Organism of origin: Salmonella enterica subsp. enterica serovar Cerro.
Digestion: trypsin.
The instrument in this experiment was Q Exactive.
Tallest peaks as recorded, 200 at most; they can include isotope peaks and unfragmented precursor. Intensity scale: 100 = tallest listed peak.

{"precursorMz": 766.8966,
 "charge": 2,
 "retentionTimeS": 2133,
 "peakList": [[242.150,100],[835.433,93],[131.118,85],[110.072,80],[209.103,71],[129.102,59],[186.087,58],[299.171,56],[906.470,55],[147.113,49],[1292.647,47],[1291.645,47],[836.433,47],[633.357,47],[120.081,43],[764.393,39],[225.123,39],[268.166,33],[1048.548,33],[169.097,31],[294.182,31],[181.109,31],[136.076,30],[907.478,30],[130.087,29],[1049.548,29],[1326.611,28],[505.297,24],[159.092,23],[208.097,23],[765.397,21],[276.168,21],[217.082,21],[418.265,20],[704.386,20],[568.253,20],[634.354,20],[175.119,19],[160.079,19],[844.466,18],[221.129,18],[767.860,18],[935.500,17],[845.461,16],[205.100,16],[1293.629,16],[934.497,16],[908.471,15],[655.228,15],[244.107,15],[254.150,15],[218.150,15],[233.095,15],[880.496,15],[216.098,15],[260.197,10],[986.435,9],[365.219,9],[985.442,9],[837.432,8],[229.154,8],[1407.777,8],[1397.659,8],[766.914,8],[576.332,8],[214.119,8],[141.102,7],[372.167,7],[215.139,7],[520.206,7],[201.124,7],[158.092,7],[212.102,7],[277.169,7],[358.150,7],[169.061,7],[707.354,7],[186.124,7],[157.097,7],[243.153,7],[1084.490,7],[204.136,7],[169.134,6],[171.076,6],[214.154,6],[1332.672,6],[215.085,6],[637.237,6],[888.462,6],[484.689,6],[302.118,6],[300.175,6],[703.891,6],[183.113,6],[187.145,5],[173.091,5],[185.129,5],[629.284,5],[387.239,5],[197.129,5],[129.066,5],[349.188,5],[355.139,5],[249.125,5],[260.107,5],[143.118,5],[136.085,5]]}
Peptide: IQGWNVAMGASGTIK
Posterior probability: 99%
Formula: C67H109N19O20S
Monoisotopic mass: 1531.7817 Da
Matched intensity: 43%
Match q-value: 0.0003
Residues whose order the peaks leave open: I1-Q2, G12-T13
Identified fragments: 129.102: y1-H2O | 130.087: y1-NH3 | 147.113: y1 | 159.092: immonium W | 214.154: a2 | 216.098: int GAS | 225.123: b2-NH3 | 242.150: b2 | 243.153: b2 isotope | 260.107: int AMG | 260.197: y2 | 299.171: b3 | 300.175: b3 isotope | 358.150: int GWN | 372.167: int QGW | 418.265: y4 | 505.297: y5 | 576.332: y6 | 633.357: y7 | 634.354: y7 isotope | 764.393: y8 | 765.397: y8 isotope | 835.433: y9 | 836.433: y9 isotope | 837.432: y9 2nd isotope | 934.497: y10 | 935.500: y10 isotope | 1048.548: y11 | 1049.548: y11 isotope | 1291.645: y13 | 1292.647: y13 isotope
Probably co-isolated: HASDDEPFSALAFK [z=2] - 209.103: b2 | 294.182: y2 | 365.219: y3 | 655.228: b6 | 880.496: y8 | 1326.611: y12 | 1397.659: y13